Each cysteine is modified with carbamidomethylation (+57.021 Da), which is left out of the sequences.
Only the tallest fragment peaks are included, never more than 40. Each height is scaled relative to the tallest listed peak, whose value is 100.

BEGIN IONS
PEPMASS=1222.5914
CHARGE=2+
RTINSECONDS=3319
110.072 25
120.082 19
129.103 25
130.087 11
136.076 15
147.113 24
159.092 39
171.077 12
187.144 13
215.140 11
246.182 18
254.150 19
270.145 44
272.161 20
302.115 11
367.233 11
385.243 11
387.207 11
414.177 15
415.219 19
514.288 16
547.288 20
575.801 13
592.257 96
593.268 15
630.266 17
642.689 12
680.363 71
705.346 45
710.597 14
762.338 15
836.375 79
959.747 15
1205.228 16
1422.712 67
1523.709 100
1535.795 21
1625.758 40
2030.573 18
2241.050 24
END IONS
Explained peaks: Imm-F at 120.082, y1-H2O at 129.103, y1-NH3 at 130.087, y1 at 147.113, int. TL-CO at 187.144, int. TL at 215.140, b3-H2O at 254.150, b3 at 272.161, b4-H2O at 367.233, b4 at 385.243, int. TLEA at 415.219, b5 at 514.288, y6 at 592.257, y7 at 705.346, y8 at 836.375, y14 at 1523.709
Match: AVTLEASFTPDSQFIMIGSEDGK as its M+1 isotope - probable
Formula: C107H167N25O38S
Explained intensity: 48%
Bonds covered: 8 of 22
Protein's organism: Homo sapiens
Order not shown by the fragments: A1-T3, A6-T9, P10-I15, G18-G22

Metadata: The sample comes from Homo sapiens. The sample was digested using trypsin. Peptide fragmentation: HCD.